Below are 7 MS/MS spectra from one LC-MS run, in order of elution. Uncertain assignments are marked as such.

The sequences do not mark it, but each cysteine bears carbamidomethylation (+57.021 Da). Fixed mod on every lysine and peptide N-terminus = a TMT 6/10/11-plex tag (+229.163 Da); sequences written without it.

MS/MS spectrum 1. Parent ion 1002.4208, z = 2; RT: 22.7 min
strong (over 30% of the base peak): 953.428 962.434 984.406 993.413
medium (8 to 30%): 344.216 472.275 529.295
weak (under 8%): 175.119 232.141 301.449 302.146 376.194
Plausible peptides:
* NQGGY(+79.97)GGSSSSSSYGSGR	35%
* NQGGYGGSSSSSSY(+79.97)GSGR	20%
* NQGGYGGSSSSS(+79.97)SYGSGR	5%
* NQGGYGGSSSS(+79.97)SSYGSGR	5%
Positional isomers that this scan does not fully resolve.
Precursor neutral mass: 2002.827 Da
Peak annotations for the leading candidate: 175.12 is y1, 232.14 is y2, 302.15 is y3-NH3, 344.22 is b1, 376.19 is y4, 472.28 is b2, 529.30 is b3, 953.43 is parent-H3PO4²⁺, 993.41 is parent-H2O²⁺

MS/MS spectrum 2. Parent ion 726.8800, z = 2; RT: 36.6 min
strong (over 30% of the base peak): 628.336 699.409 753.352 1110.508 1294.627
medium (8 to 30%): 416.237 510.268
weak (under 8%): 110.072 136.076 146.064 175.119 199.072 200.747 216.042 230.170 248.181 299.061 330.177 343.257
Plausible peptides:
* LIEDNEYTAR	75%
Precursor neutral mass: 1451.745 Da
Peak annotations: 136.08 is imm Y, 175.12 is y1, 230.17 is tag ion, 330.18 is y3-NH3, 343.26 is b1, 510.27 is y4, 753.35 is y6, 1110.51 is y9

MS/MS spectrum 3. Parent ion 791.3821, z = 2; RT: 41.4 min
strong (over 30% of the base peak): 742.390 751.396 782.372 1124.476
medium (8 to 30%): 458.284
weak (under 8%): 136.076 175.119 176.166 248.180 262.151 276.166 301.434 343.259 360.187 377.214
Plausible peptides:
* LDNGGY(+79.97)YITTR	65%
* LDNGGYY(+79.97)ITTR	25%
Positional isomers that this scan does not fully resolve.
Precursor neutral mass: 1580.750 Da
Peak annotations for the leading candidate: 136.08 is imm Y, 175.12 is y1, 276.17 is y2, 360.19 is y3-NH3, 377.21 is y3, 458.28 is b2, 742.39 is parent-H3PO4²⁺, 782.37 is parent-H2O²⁺, 1124.48 is y9

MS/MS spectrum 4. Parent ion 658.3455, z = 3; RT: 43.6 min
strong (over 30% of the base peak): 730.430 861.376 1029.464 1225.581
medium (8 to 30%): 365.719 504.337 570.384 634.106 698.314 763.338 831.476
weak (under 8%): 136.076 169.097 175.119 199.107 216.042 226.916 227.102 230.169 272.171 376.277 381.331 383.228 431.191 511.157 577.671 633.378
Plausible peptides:
* PY(+79.97)QYPALTPEQK	98%
Mass error: +1.7 ppm; Precursor neutral mass: 1972.015 Da
Peak annotations: 136.08 is imm Y, 169.10 is int. PA, 199.11 is int. TP, 216.04 is imm Y(ph), 227.10 is int. PE, 230.17 is tag ion, 365.72 is y4²⁺, 376.28 is y1, 383.23 is int. PALT, 504.34 is y2, 633.38 is y3, 698.31 is b3, 730.43 is y4, 831.48 is y5, 861.38 is b4, 1029.46 is b6, 1225.58 is b8-H2O

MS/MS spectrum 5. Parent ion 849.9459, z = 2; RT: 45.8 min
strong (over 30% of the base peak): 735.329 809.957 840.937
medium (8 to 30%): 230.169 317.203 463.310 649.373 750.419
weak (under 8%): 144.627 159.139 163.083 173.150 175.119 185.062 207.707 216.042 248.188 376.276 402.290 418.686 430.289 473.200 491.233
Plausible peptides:
* SIY(+79.97)YITGESK	50%
* SIYY(+79.97)ITGESK	45%
Positional isomers that this scan does not fully resolve.
Precursor neutral mass: 1697.877 Da
Peak annotations for the leading candidate: 216.04 is imm Y(ph), 230.17 is tag ion, 317.20 is b1, 376.28 is y1, 402.29 is a2, 430.29 is b2, 463.31 is y2, 649.37 is y4, 750.42 is y5, 840.94 is parent-H2O²⁺

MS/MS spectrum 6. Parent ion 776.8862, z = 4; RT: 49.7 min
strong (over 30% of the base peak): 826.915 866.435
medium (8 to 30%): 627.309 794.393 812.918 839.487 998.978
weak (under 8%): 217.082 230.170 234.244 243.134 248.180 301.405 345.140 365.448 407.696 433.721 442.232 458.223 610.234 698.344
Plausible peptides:
* LGPGGLDDRY(+79.97)SLVSEQLEPAATSTYR	55%
Precursor neutral mass: 3103.516 Da
Peak annotations: 217.08 is int. SE, 230.17 is tag ion, 243.13 is int. LE, 345.14 is int. SEQ, 433.72 is y8²⁺, 458.22 is int. SEQL, 627.31 is y5, 698.34 is y6, 826.92 is b13²⁺, 839.49 is b7, 866.44 is y8, 998.98 is b16²⁺

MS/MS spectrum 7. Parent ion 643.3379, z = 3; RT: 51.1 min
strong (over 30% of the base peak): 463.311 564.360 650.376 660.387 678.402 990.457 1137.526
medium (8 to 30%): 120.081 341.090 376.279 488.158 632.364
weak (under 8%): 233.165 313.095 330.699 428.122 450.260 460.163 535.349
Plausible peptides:
* GYISPY(+79.97)FINTSK	99%
Mass error: +1.1 ppm; Precursor neutral mass: 1926.992 Da
Peak annotations: 120.08 is imm F, 313.10 is int. PY(+79.97)-CO, 330.70 is y4-H2O²⁺, 341.09 is int. PY(+79.97), 376.28 is y1, 428.12 is int. SPY(+79.97), 450.26 is b2, 463.31 is y2, 488.16 is int. PY(+79.97)F, 535.35 is a3, 564.36 is y3, 632.36 is b4-H2O, 650.38 is b4, 660.39 is y4-H2O, 678.40 is y4, 990.46 is b6, 1137.53 is b7

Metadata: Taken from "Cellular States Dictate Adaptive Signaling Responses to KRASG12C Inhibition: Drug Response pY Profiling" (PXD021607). The sample originates from Homo sapiens. The study asks how KRAS G12C mutant lung cancer cell lines adapt their signaling after short-term treatment with the covalent KRAS G12C inhibitor ARS-1620. Phosphotyrosine peptides from untreated and treated cell lines were enriched, TMT-multiplexed and profiled to compare signaling between epithelial and mesenchymal subtypes. Cells lysed in denaturing buffer, reduced/alkylated, trypsin digested, desalted; anti-phosphotyrosine (pY-1000) immunoprecipitation, TMT labelling, IMAC enrichment; nanoLC-MS/MS on Q Exactive HF-X with TMT quantification. Sample details: material: KRAS G12C lung cancer cell lines; genotype: KRAS G12C; extract: phosphotyrosine peptide enrichment (anti-pY-1000 and IMAC). The sample was digested using trypsin.